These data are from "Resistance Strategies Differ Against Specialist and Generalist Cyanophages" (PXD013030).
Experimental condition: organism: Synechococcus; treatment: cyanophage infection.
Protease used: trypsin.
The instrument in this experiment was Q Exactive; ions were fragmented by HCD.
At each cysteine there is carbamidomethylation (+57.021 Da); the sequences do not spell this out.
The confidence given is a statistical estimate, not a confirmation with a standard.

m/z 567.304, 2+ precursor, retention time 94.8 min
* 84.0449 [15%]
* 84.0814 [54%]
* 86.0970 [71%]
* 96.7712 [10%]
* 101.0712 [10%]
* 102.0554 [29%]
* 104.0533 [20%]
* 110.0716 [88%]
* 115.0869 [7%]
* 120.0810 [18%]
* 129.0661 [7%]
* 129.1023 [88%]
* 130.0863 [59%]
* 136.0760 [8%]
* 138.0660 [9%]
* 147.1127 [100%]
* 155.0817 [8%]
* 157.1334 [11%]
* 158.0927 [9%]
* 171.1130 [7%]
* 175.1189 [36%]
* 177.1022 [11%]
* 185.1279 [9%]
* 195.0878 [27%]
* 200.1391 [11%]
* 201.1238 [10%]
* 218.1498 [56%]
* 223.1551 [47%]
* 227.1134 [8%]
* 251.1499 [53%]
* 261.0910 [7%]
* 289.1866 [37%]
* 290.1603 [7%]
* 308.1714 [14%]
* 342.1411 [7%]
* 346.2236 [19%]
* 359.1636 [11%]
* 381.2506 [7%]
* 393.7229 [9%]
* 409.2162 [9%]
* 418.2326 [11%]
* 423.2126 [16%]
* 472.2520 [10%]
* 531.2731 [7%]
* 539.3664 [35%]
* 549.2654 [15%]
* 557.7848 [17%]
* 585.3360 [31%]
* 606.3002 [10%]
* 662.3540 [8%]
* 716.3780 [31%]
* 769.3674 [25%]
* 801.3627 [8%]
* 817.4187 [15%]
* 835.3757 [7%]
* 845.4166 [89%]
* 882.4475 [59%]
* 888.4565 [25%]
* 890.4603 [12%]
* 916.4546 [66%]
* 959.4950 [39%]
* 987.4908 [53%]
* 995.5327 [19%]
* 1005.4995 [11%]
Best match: SRDILMEAAK
Confidence: firm, 99%
Mods: none; Calculated monoisotopic mass: 1132.5910 Da; Intensity explained: 61%; Peptide ends: one end was not made by the enzyme; Order taken from the database: S1-R2
Fragment ions: 147.1127 is y1, 845.4166 is b7, 129.1023 is y1-H2O, 86.0970 is immonium L/I, 916.4546 is b8, 130.0863 is y1-NH3, 218.1498 is y2, 84.0814 is immonium K-NH3, 987.4908 is b9, 959.4950 is a9, 289.1866 is y3, 585.3360 is b5, 716.3780 is b6, 102.0554 is immonium E, 888.4565 is a8, 104.0533 is immonium M, 423.2126 is b7(2+), 84.0449 is immonium E-H2O, 817.4187 is a7, 549.2654 is y5, 890.4603 is y8, 359.1636 is b3, 200.1391 is y2-H2O, 418.2326 is y4, 201.1238 is y2-NH3, 472.2520 is b4, 227.1134 is b2-NH3, 662.3540 is y6, 261.0910 is internal ME, 342.1411 is b3-NH3